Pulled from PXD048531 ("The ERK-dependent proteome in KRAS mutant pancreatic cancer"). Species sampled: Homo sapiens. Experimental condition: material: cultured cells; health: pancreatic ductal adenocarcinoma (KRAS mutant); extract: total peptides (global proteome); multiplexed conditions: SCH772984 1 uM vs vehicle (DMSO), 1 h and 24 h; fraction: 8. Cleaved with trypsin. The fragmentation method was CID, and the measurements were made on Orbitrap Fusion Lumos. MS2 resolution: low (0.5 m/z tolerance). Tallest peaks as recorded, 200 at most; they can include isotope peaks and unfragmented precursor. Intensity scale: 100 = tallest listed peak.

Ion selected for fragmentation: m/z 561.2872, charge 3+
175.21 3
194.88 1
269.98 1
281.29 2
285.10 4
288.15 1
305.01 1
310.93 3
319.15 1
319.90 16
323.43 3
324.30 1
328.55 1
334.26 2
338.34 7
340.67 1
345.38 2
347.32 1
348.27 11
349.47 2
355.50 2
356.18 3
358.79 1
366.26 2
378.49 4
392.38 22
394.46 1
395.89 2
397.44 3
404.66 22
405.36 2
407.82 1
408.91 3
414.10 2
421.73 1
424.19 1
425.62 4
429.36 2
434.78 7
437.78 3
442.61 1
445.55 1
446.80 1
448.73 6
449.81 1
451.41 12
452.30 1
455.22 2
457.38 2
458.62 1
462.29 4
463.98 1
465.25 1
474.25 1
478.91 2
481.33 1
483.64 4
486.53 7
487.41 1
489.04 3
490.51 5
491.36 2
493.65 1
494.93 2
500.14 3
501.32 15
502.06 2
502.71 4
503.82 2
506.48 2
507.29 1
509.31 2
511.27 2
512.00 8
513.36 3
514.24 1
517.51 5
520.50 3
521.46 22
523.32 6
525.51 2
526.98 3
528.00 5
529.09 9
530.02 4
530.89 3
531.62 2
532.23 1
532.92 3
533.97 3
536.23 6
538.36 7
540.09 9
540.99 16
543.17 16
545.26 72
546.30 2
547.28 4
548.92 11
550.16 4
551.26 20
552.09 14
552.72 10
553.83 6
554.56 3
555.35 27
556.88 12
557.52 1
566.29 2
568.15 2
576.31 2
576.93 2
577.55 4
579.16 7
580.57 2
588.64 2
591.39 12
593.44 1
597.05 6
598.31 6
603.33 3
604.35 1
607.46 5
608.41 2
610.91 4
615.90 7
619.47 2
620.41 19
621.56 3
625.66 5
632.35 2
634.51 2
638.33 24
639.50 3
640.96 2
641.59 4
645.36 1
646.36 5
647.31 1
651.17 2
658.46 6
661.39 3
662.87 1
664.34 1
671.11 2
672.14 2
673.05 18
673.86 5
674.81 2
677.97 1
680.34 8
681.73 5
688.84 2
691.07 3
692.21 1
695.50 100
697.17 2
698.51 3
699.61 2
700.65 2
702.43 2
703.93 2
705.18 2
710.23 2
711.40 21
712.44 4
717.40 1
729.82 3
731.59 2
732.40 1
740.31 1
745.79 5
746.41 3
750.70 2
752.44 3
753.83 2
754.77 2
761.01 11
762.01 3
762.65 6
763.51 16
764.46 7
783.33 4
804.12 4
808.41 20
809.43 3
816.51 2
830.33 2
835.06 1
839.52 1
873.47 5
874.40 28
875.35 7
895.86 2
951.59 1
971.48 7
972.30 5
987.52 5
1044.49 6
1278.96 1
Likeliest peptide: [TMTpro]-VFC[Carbamidomethyl]YLGHYYR, 99%
Modifications: a TMTpro tag on the N-terminus and carbamidomethylation on C3 | Formula: C74[13C]7H113N17[15N]2O18S | Precursor error: -0.6 ppm | Bond coverage: 8 of 9 | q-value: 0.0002 | Taxon: Homo sapiens | Measured neutral mass: 1680.840 Da | Residues the ladder does not order: V1-F2
Peak assignments: y1 = 175.21, y4 2+ = 319.90, y2 = 338.34, y5 2+ = 348.27, y6 2+ = 404.66, y3 = 501.32, b2 = 551.26, precursor-H2O 3+ = 555.35, b7 2+ = 591.39, y4-H2O = 620.41, y4-H2O iso1 = 621.56, y4 = 638.33, y4 iso1 = 639.50, b8 2+ = 673.05, y5 = 695.50, b3 = 711.40, b3 iso1 = 712.44, y6 = 808.41, y6 iso1 = 809.43, b4 = 874.40, b4 iso1 = 875.35, y7 = 971.48, y7 iso1 = 972.30, b5 = 987.52, b6 = 1044.49